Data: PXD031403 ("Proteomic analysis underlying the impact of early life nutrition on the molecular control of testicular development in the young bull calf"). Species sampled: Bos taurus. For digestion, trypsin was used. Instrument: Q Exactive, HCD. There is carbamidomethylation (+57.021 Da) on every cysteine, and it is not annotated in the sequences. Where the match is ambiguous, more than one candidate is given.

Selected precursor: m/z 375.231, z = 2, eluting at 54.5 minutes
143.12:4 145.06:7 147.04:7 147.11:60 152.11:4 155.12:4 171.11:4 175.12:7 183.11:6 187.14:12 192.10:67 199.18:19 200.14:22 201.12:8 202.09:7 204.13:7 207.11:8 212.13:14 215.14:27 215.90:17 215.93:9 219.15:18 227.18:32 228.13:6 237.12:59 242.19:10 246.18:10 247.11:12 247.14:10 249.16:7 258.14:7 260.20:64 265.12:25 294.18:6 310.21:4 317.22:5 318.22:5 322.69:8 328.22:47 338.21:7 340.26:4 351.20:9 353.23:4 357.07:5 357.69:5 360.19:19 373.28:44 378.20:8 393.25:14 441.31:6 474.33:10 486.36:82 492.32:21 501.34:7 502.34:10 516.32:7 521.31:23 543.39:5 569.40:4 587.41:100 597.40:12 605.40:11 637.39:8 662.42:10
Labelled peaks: 147.11 (y1 +K) | 246.18 (y2 +V) | 393.25 (y3 +F) | 492.32 (y4 +V) | 605.40 (y5 +L) | 662.42 (y6 +G) | 145.06 (b2 +SG) | 258.14 (b3 +L)
Best candidate: SGLVFVK
Confidence: very likely, 90%
Other contenders: nothing close
PTMs: none
Matched intensity: 13%
Cleavages seen: 6 of 6
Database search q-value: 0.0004
Species: Bos taurus
Order taken from the database: none